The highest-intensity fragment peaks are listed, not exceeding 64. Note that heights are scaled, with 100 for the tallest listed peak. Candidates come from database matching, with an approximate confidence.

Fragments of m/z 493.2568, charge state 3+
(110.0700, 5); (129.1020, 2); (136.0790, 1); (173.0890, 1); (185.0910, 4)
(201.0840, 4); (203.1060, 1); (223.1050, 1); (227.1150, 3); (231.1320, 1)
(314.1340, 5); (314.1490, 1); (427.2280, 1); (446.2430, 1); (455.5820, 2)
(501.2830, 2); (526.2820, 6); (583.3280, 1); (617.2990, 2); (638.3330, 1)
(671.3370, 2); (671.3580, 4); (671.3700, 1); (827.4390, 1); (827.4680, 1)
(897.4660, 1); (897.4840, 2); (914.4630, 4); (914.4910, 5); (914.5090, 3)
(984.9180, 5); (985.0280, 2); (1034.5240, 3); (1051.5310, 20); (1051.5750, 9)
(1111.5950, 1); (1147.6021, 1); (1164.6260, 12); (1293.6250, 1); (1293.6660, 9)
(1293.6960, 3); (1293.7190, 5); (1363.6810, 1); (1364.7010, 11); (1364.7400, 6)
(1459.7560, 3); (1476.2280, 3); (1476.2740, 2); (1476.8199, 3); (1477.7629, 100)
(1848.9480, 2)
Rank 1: [Acetyl]-AAEIHSRPQSSRP
P(correct): 99%
Mods: acetylation on the N-terminus
Molecular formula: C61H100N22O21
Precursor error: +3.5 ppm
Bond coverage: 8 of 12
Taxon: Homo sapiens
Precursor neutral mass: 1476.749 Da
Matched peaks:
110.0700: immonium H
185.0910: b2
314.1340: b3
427.2280: b4
446.2430: y4
526.2820: y9²⁺
638.3330: y11-H2O²⁺
671.3370: y6
827.4390: y7
897.4660: y8-NH3
914.4910: y8
1034.5240: y9-NH3
1051.5310: y9
1147.6021: y10-NH3
1164.6260: y10
1293.6660: y11
1364.7010: y12
1477.7629: precursor

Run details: Organism(s): Homo sapiens. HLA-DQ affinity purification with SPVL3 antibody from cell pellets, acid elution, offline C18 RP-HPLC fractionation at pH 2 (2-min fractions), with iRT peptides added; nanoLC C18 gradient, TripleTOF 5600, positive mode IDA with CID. Conditions of this sample: run type: fraction series; strain: IHW09075; material: HLA-homozygous B lymphoblastoid cells; medium: RPMI with 15% fetal bovine serum and sodium pyruvate; extract: HLA-DQ-bound peptides (SPVL3 antibody affinity eluate); fraction: RP-HPLC fraction 17. Digestion protocol: none (no protease). MS/MS acquired on TripleTOF 5600.